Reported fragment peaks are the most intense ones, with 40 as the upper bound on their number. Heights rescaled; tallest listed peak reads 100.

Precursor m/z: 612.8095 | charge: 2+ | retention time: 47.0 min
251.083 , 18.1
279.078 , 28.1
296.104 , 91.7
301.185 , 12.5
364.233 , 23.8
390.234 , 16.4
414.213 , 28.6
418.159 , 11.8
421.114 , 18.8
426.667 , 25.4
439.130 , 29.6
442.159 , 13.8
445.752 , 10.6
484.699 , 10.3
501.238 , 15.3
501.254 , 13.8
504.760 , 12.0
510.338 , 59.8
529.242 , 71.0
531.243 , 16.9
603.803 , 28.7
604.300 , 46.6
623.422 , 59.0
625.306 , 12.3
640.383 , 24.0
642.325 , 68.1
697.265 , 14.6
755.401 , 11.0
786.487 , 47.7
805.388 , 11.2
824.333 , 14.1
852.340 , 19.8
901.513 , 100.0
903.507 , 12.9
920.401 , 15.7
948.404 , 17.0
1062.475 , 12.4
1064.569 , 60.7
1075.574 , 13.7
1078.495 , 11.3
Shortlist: {"C[Carbamidomethyl]YDYLHILK": "high, 99%"}
Mods: carbamidomethylation on C1; Molecular formula: C57H85N13O15S; Calculated mass: 1223.6009 Da; Error: +2.9 ppm; Backbone bonds with an ion: 7 of 8; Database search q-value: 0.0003; Neutral mass: 1223.604 Da; Residues whose order the peaks leave open: none
Ion assignments:
510.34 → y4
623.42 → y5
786.49 → y6
901.51 → y7
1064.57 → y8
439.13 → b3
852.34 → b6
426.67 → b6++
1078.50 → b8
421.11 → b3-H2O
697.27 → b5-H2O
296.10 → a2
824.33 → a6
603.80 → p-H2O++
604.30 → p-NH3++
364.23 → int(LHI)
414.21 → int(YLH)
442.16 → int(YDY)
529.24 → int(DYLH)

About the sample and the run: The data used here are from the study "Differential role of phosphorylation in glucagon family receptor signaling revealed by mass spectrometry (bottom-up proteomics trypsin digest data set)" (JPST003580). Biological source: Homo sapiens. The study asks which C-terminal tail residues of glucagon-family class B1 GPCRs (GCGR, GIPR, GLP-1R) become phosphorylated after agonist stimulation. In this bottom-up dataset, HEK293-derived cells transiently expressing FLAG-tagged GCGR or GIPR were stimulated for 10 min with 1 µM native peptide agonist or DMSO vehicle. In a further GCGR experiment, cells were treated with a biotinylated agonist or antagonist and the receptor was enriched on streptavidin. Receptors were immunoprecipitated or enriched and digested with trypsin for phosphopeptide quantification. Experimental condition: strain: FreeStyle 293-F; material: cells; treatment: vehicle (DMSO); time: 10 min. Protease for the digest: trypsin.